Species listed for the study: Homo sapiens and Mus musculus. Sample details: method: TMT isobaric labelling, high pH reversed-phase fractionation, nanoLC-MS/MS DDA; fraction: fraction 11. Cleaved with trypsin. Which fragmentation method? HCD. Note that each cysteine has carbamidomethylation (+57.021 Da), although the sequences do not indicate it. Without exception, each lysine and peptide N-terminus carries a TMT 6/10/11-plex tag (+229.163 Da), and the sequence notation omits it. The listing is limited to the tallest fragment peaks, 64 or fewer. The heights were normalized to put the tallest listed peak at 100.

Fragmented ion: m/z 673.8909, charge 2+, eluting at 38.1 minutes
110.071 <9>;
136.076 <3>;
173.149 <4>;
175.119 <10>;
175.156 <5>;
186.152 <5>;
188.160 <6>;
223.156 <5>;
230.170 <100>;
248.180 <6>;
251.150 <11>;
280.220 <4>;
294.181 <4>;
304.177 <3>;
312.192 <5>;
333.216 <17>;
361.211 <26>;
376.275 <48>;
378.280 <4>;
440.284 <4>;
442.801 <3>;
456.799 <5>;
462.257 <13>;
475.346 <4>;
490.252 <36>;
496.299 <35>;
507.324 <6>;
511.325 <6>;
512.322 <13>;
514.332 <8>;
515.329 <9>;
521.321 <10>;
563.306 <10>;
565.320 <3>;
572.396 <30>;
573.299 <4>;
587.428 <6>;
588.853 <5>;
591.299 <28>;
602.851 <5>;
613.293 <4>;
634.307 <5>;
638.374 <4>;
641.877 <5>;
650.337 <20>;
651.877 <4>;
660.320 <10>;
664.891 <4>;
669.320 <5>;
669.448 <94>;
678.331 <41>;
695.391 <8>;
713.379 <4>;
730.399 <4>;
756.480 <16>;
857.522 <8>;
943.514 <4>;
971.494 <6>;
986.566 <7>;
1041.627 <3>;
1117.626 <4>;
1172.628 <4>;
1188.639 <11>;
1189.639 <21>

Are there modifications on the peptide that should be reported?
None to report.

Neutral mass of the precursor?
1345.767 Da, i.e. (m/z − 1.00728) × 2.

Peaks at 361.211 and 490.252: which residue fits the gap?
The residue mass of glutamate (E) is 129.043, which matches the gap of 129.041.

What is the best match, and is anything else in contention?
METSPPVK 0.99

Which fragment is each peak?
230.170 [cleaved tag]; 294.181 [int. PPV]; 333.216 [a1]; 361.211 [b1]; 376.275 [y1]; 462.257 [a2]; 475.346 [y2]; 490.252 [b2]; 563.306 [a3]; 572.396 [y3]; 591.299 [b3]; 650.337 [a4]; 660.320 [b4-H2O]; 664.891 [precursor-H2O^2]; 669.448 [y4]; 678.331 [b4]; 756.480 [y5]; 857.522 [y6]; 986.566 [y7]

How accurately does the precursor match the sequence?
m/z (calc) = 673.8913; error = -0.6 ppm.